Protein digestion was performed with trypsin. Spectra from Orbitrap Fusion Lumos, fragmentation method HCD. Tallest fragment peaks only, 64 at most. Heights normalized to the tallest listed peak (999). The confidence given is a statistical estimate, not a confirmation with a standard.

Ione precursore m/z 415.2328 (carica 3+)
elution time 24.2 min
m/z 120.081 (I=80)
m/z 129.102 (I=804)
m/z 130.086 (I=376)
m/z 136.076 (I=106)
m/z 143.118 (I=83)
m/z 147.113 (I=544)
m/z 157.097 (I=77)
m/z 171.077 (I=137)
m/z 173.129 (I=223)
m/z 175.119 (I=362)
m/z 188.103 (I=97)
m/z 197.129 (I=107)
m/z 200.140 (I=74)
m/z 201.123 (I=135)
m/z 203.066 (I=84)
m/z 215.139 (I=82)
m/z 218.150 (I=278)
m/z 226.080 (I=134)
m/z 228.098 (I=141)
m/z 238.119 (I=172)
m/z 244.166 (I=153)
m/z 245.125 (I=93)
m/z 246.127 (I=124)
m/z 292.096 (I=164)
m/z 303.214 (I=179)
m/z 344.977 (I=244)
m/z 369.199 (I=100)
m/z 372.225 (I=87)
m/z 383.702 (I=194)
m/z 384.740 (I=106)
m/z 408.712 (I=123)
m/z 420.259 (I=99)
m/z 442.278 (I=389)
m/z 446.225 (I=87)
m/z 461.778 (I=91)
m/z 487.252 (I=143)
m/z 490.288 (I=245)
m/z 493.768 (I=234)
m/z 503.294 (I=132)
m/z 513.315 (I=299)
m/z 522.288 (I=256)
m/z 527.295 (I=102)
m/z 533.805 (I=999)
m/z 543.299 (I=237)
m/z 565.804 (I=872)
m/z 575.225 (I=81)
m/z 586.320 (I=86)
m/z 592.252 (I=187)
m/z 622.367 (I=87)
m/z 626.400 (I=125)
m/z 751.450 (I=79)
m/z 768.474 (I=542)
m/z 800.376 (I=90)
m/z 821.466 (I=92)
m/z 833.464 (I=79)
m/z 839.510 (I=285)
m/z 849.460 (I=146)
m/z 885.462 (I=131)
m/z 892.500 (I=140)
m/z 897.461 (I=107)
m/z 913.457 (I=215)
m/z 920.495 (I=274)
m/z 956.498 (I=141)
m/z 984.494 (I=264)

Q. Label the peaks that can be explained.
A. {"y11-CH4SO++": 533.805, "y11++": 565.804, "y1-H2O": 129.102, "y1": 147.113, "y7": 768.474, "y1-NH3": 130.086, "y8": 839.510, "y2": 218.150, "y10++": 522.288, "y10-CH4SO++": 490.288, "a2": 173.129, "b9": 913.457, "internal SGM(+15.99)": 292.096, "b9-CH4SO": 849.460, "b2": 201.123, "a9": 885.462, "y7++": 384.740, "y8++": 420.259, "internal PRPSLA": 622.367, "y7-NH3": 751.450, "y2-H2O": 200.140}

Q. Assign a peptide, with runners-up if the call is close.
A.
1. ISGM(+15.99)APRPSLAK: 99%

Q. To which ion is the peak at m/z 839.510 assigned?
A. The m/z 839.510 peak is y8, meaning the last 8 residues (APRPSLAK), charge 1+.

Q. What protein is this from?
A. Vitronectin (VTN, P04004), residues 356 to 367.

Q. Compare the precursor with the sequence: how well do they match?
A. The error is +0.9 ppm, given a calculated m/z of 415.2324.